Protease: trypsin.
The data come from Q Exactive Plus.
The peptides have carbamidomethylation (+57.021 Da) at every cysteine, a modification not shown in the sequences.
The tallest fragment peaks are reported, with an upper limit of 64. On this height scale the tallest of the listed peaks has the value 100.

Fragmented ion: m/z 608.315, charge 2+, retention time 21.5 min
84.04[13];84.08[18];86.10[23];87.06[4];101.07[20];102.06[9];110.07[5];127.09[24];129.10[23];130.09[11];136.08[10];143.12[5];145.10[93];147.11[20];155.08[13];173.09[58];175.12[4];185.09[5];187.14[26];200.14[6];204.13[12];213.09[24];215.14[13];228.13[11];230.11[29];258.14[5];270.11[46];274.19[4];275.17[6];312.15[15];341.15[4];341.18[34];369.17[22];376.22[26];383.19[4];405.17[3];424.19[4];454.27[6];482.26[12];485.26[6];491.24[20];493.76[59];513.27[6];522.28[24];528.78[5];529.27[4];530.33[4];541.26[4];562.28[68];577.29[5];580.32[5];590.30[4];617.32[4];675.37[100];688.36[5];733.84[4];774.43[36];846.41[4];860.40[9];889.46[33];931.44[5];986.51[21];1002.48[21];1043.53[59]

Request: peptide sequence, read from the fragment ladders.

The precursor at m/z 608.315 with charge 2+ has a neutral mass of 1214.615 Da.

y series, read from the C-terminus, starting from water plus a proton (19.018):
y1 147.11: +128.09 = K
y2 275.17: +128.06 = Q
y3 376.22: +101.05 = T
y4 491.24: +115.02 = D
y5 562.28: +71.04 = A
y6 675.37: +113.09 = L/I
y7 774.43: +99.06 = V
y8 889.46: +115.03 = D
y9 986.51: +97.05 = P
y10 1043.53: +57.02 = G
Mass difference, last y ion to MH+: 172.09 = maybe A + T; order not shown

The b ions, taken from the N-terminus, build up from a proton (1.007):
b2 173.09: +172.08 = maybe A + T; order not shown
b3 230.11: +57.02 = G
b? 541.26: +311.15 = a gap that this step does not resolve

From these steps alone: [172.08 Da]GPDVLADTQK. Any L could be I.

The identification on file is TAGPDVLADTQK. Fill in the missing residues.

172.08 Da is TA, whose residues add up to 172.085.
The peptide's calculated mass is 1214.614 Da.

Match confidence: confident
Fragment assignments: y1 = 147.11 | y2 = 275.17 | y3 = 376.22 | y4 = 491.24 | y5 = 562.28 | y6 = 675.37 | y7 = 774.43 | y8 = 889.46 | y9 = 986.51 | y9++ = 493.76 | y10 = 1043.53 | y10++ = 522.28 | b2 = 173.09 | b3 = 230.11 | b6 = 541.26 | y1-H2O = 129.10 | y1-NH3 = 130.09 | y2-NH3 = 258.14 | y10-H2O++ = 513.27 | b2-H2O = 155.08 | b5-H2O = 424.19 | a2 = 145.10 | PD-CO internal = 185.09 | PD internal = 213.09 | GPD internal = 270.11 | PDV internal = 312.15 | AGPD internal = 341.15 | GPDV internal = 369.17 | immonium Q-NH3 = 84.04 | immonium K-NH3 = 84.08 | immonium L/I = 86.10 | immonium Q = 101.07